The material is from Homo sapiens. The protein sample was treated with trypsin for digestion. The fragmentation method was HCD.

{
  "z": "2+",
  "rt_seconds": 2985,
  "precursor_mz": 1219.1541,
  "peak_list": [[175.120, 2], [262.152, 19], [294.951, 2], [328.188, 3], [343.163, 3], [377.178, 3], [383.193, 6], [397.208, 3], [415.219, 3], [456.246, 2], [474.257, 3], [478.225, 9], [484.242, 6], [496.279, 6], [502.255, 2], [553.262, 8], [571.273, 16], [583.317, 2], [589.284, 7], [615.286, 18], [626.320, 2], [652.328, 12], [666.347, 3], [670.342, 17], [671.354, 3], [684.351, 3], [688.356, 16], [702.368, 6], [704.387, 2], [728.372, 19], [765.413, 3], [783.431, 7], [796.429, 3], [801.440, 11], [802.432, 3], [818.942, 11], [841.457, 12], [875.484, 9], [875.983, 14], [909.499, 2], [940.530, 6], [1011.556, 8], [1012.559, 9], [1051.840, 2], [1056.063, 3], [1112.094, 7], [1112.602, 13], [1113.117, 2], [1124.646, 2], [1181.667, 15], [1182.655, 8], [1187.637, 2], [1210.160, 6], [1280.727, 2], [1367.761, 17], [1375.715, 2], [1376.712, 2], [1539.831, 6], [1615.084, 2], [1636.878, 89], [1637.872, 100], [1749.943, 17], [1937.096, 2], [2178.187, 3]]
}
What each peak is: 175.12 [y1]; 262.15 [y2]; 328.19 [b3]; 377.18 [y3]; 383.19 [LPGD internal]; 397.21 [b4-H2O]; 415.22 [b4]; 474.26 [a5]; 478.23 [y4]; 484.24 [b5-H2O]; 502.26 [b5]; 571.27 [b6-H2O]; 589.28 [b6]; 615.29 [y5]; 670.34 [b7-H2O]; 688.36 [b7]; 728.37 [y6]; 783.43 [b8-H2O]; 801.44 [b8]; 818.94 [y16(2+)]; 841.46 [y7]; 875.48 [y17(2+)]; 875.98 [y17(2+) M+1]; 940.53 [y8]; 1011.56 [y9]; 1012.56 [y9 M+1]; 1112.09 [y22(2+)]; 1112.60 [y22(2+) M+1]; 1124.65 [y10]; 1181.67 [y11]; 1210.16 [precursor-H2O(2+)]; 1280.73 [y12]; 1367.76 [y13]; 1539.83 [y15]; 1636.88 [y16]; 1637.87 [y16 M+1]; 1749.94 [y17]
Candidate: VDLSSSVLPGDSVGLAVILHTDSR (prob. 99%)
Modified residues: none
Chemical formula: C105H177N29O37
Monoisotopic mass: 2436.2860 Da
Precursor mass error: +3.1 ppm
Matched intensity: 84%
Protein's organism: Homo sapiens
Measured neutral mass: 2436.294 Da
Order taken from the database: V1-D2, G10-D11